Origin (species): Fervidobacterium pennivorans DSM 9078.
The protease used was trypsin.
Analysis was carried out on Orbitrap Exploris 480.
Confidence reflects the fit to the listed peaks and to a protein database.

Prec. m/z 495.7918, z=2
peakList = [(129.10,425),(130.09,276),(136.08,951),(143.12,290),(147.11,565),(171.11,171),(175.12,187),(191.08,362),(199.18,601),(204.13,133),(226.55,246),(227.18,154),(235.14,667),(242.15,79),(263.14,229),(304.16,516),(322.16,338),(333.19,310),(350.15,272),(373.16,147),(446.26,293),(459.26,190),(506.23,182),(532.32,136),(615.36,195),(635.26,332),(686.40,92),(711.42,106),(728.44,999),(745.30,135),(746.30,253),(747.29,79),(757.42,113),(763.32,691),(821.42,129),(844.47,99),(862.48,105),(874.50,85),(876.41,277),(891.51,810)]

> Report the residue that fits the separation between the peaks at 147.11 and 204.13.
Spacing 57.02 -> glycine (G), residue mass 57.02.

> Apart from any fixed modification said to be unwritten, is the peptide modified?
No reportable modification.

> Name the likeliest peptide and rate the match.
#1 VYLRPGTGK	confident

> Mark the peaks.
147.11 is y1 +K, 204.13 is y2 +G, 459.26 is y5 +PGT, 615.36 is y6 +R, 728.44 is y7 +L, 891.51 is y8 +Y, 446.26 is y8^2, 263.14 is b2 +VY, 532.32 is b4 +LR, 686.40 is b6 +PG, 844.47 is b8 +TG, 129.10 is y1-18, 130.09 is y1-17, 711.42 is y7-17, 235.14 is a2, 136.08 is Imm-Y